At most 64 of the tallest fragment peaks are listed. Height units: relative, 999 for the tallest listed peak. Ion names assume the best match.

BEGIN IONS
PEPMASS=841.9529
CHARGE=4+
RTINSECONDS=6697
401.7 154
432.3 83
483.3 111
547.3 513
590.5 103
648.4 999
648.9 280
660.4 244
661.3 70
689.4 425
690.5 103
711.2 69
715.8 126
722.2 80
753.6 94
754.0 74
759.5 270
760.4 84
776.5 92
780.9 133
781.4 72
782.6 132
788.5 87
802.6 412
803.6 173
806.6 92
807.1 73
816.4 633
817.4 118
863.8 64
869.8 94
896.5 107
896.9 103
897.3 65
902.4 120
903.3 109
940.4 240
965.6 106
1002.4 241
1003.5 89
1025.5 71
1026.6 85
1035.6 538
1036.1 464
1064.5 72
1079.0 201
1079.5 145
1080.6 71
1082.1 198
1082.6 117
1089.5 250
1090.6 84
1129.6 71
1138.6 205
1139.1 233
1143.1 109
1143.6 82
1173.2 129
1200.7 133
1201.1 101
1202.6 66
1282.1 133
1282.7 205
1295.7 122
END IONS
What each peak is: 648.4 b9^2+, 816.4 y8, 1035.6 y19^2+, 547.3 y5, 689.4 b4, 802.6 b5, 759.5 y7, 1089.5 y10, 660.4 y6, 1002.4 y9, 1139.1 b18^2+, 1079.0 y20^2+, 1082.1 b17^2+, 803.6 b5 M+1, 1282.1 y23^2+, 1200.7 y22^2+, 1173.2 b19-18^2+, 1295.7 b9, 817.4 y8 M+1, 1143.1 y21^2+, 965.6 b6, 690.5 b4 M+1, 590.5 b3, 1003.5 y9 M+1, 760.4 y7 M+1, 1090.6 y10 M+1, 432.3 y4, 1129.6 b18-18^2+, 1025.5 b16^2+, 661.3 y6 M+1, 1202.6 y11
Top candidate: (tmtpro)-TLAVIYDQSPSVLTEQLISWGVLDADAR - 99%
Modified residues: a TMTpro tag on the N-terminus
Monoisotopic mass: 3363.7887 Da
Error: -1.8 ppm
Share of listed intensity explained: 63%
Cleavages seen: 16 of 27
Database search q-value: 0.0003
Order taken from the database: T1-A3, P10-Q16, A25-R28

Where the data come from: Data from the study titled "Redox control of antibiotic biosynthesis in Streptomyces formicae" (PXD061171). Organism: Streptomyces formicae. Sample conditions: material: whole-cell biomass; medium: SFM agar; time: 5 days growth. The enzyme used for digestion was trypsin. Tandem mass spectra were obtained on Orbitrap Eclipse by means of CID fragmentation. Fragments were measured at unit resolution, so match them within 0.5 m/z.